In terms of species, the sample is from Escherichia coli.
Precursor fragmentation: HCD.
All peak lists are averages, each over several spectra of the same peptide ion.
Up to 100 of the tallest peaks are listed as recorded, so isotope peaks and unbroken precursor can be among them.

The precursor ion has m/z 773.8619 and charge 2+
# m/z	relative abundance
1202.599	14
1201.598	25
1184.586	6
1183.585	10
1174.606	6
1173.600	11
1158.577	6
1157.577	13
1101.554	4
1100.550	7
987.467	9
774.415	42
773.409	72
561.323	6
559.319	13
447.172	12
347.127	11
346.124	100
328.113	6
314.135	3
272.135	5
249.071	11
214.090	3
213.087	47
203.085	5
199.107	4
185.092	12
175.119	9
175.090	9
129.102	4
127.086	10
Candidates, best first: {"AMSQNLRGELTPDD": "fairly confident"}
PTMs: none | Chemical formula: C62H103N19O25S | Bonds covered: 5 of 13
Ion assignments:
y_2: 249.071
y_3: 346.124
y_4: 447.172
b_2: 203.085
b_9: 987.467
b_10: 1100.550
b_11: 1201.598
y_3-H2O: 328.113
b_11-H2O: 1183.585
a_2: 175.090
a_11: 1173.600
int(PD-CO): 185.092
int(TP): 199.107
int(PD): 213.087
int(TPD): 314.135
int(PD)+i: 214.090
y_3+i: 347.127
b_10+i: 1101.554
a_11+i: 1174.606
b_11-H2O+i: 1184.586
b_11+i: 1202.599